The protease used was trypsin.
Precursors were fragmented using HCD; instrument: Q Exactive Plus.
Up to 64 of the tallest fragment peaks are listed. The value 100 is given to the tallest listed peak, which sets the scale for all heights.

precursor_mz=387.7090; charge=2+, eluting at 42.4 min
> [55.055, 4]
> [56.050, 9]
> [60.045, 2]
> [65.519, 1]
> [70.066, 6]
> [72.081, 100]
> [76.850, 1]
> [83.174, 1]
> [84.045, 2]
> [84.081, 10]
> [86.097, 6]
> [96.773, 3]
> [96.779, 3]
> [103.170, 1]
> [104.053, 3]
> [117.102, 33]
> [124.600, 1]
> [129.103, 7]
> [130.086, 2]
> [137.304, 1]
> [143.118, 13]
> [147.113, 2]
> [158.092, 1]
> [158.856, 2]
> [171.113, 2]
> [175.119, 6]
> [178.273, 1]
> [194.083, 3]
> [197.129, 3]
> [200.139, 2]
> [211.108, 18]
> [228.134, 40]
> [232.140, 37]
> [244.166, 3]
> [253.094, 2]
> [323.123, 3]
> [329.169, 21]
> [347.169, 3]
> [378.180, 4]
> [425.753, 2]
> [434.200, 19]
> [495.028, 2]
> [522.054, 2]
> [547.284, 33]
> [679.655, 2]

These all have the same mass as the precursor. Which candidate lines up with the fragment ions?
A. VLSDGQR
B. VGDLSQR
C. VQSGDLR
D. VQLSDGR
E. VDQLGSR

D
In terms of matched b and y ions, the counts are 1 for A, 1 for B, 3 for C, 6 for D and 1 for E.

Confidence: 99%
Fragment matches: imm. S 60.045; imm. V 72.081; imm. Q-NH3 84.045; imm. L/I 86.097; y1-NH3 158.092; y1 175.119; a2 200.139; b2-NH3 211.108; b2 228.134; y2 232.140; y6-H2O(2+) 329.169; y3 347.169; y4 434.200; y5 547.284